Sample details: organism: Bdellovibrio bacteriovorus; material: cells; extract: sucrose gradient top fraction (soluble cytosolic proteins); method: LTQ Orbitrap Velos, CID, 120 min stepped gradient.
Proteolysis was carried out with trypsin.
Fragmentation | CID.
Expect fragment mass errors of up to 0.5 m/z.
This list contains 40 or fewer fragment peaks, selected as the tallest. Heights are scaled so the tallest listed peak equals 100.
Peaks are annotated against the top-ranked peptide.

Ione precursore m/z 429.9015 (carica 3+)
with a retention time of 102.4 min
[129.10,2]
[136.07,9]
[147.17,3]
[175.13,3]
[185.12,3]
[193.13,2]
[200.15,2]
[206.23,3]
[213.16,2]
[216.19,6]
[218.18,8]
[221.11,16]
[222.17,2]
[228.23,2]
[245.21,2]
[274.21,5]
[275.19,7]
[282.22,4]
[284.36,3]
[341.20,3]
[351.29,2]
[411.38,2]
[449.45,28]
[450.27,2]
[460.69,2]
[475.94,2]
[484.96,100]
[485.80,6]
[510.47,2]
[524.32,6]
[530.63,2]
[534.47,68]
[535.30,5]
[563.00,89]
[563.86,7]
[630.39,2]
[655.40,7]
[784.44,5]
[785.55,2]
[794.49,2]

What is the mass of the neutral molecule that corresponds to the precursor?
1286.683 Da, obtained as 3 × (m/z − 1.00728).

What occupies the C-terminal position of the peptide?
Arginine, R.

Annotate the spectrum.
175.13 = y1 +R, 274.21 = y2 +V, 411.38 = y3 +H, 206.23 = y3^2+, 524.32 = y4 +L, 655.40 = y5 +M, 784.44 = y6 +E, 449.45 = y7^2+ +L, 484.96 = y8^2+ +A, 534.47 = y9^2+ +V, 563.00 = y10^2+ +G, 221.11 = b2 +YG, 193.13 = a2, 136.07 = Imm-Y, 785.55 = y6 M+1

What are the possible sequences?
YGVALEMLHVR 99%

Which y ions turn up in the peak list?
y1, y2, y3, y4, y5, y6, y7, y8, y9 and y10.

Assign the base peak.
Peak at m/z 484.96, assigned y8^2+: the last 8 residues (ALEMLHVR), charge 2+.

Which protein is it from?
Ppx/GppA phosphatase N-terminal domain-containing protein (Bd0061, Q6MRL6, Bdellovibrio bacteriovorus), residues 294 to 304.